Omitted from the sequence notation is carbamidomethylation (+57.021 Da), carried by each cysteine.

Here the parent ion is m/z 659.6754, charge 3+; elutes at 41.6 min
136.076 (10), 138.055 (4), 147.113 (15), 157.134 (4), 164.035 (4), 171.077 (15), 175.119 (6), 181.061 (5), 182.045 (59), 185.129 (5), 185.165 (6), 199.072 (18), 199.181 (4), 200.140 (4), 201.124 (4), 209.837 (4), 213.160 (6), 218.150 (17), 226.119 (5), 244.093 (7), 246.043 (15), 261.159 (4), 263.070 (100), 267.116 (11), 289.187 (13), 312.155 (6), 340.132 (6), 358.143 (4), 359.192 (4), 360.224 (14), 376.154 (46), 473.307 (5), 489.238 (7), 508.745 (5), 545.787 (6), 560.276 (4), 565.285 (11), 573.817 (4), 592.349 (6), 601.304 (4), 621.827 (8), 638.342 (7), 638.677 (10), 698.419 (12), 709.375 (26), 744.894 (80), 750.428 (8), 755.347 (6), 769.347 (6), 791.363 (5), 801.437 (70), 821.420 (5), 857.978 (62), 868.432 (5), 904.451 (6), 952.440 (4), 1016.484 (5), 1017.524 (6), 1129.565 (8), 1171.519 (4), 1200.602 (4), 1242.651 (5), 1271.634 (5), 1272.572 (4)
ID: DM[Oxidation]LLAVGDRYEPQIAAAK (0.99)
Modified residues: oxidation on M2
Precursor error: +0.3 ppm
Matched intensity: 66%
Backbone bonds with an ion: 11 of 17
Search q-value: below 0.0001
Stretches of unproven order: D1-M2, V6-D8, R9-E11, P12-Q13
Annotated peaks: y1 (147.113), y2 (218.150), y3 (289.187), y4 (360.224), y5 (473.307), y7 (698.419), y10^2 (573.817), y13^2 (709.375), y14^2 (744.894), y15^2 (801.437), y16^2 (857.978), b2 (263.070), b3 (376.154), b4 (489.238), b5 (560.276), y2-H2O (200.140), y2-NH3 (201.124), b2-CH4SO (199.072), b3-CH4SO (312.155), b3-H2O (358.143), precursor-CH4SO^3 (638.342), internal LA-CO (157.134), internal LA (185.129), internal PQ (226.119), immonium Y (136.076), precursor-CH4SO^3 13C (638.677)

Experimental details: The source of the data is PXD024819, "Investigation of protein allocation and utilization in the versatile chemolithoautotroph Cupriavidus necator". Sample from Cupriavidus necator H16. Conditions of this sample: strain: H16 (DSM 428); genome: GCA_000009285.2; material: whole cells; setting: chemostat steady state; medium: minimal medium, ammonium limitation (fructose carbon source); dilution rate: 0.25 per hour. The protease here was trypsin. Mass spectrometer Q Exactive HF, fragmentation HCD.